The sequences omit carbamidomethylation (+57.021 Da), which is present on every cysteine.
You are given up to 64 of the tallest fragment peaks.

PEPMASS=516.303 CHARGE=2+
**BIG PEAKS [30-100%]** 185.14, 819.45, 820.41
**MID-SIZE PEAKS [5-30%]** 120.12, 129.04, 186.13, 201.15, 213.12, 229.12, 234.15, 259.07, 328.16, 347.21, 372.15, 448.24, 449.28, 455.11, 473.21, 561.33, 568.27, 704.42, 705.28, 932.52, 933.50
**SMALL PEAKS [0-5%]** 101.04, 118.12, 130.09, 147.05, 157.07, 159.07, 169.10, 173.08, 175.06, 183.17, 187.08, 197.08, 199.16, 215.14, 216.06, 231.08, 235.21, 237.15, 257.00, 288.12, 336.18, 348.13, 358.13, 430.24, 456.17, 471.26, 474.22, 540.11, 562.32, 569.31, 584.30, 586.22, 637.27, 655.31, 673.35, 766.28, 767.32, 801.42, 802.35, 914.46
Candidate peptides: {"VLDE(me)LTLSK": 0.90}
Formula: C46H82N10O16
Share of listed intensity explained: 68%
Bond coverage: 8 of 8
Protein: Keratin, type I cytoskeletal 13 (KRT13, P13646)
Protein's organism: Homo sapiens
Neutral mass: 1030.591 Da
Residues whose order the peaks leave open: none
Fragment assignments:
129.04  y1-H2O
147.05  y1
185.14  a2
213.12  b2
234.15  y2
328.16  b3
347.21  y3
430.24  y4-H2O
448.24  y4
449.28  y4 13C
471.26  b4
561.33  y5
562.32  y5 13C
584.30  b5
704.42  y6
705.28  y6 13C
801.42  y7-H2O
819.45  y7
820.41  y7 13C
914.46  y8-H2O
932.52  y8
933.50  y8 13C

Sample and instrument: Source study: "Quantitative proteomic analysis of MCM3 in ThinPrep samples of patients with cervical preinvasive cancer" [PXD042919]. This sample is of Homo sapiens origin. The sample: material: cervical cytology cells (ThinPrep liquid-based sample); method: Orbitrap Fusion Lumos, DDA. The peptides result from digestion with trypsin. Low-resolution MS/MS; allow 0.5 m/z on fragment masses.